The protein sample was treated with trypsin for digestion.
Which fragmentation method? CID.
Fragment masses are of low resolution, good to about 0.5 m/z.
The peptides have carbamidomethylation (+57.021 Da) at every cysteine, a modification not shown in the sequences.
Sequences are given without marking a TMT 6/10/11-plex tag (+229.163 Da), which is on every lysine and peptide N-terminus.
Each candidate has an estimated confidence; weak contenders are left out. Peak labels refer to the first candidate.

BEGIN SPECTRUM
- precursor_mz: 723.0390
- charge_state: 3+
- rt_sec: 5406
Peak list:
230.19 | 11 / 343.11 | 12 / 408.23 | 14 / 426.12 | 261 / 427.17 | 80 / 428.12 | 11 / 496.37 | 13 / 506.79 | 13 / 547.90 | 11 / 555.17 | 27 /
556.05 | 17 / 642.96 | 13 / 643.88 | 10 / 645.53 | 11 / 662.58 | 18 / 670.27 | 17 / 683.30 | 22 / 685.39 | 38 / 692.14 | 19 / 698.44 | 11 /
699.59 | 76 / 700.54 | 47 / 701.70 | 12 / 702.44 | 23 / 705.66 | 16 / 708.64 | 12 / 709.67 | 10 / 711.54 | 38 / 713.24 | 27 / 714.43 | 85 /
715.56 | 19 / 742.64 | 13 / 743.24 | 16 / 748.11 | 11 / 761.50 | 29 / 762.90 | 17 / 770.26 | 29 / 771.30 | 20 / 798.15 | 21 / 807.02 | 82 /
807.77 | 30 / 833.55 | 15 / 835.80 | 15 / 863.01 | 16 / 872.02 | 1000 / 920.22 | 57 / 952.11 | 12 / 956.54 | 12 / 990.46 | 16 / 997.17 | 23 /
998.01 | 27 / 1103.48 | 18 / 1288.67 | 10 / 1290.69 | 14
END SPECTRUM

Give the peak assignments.
y4+	426.12
b13++	807.02
y4+ 13C	427.17
b11++	699.59
y7+	770.26
y5+	555.17
b17++	997.17
y6+	683.30

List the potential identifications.
1. HTGEIMLTGDLSQEPPGR	near certain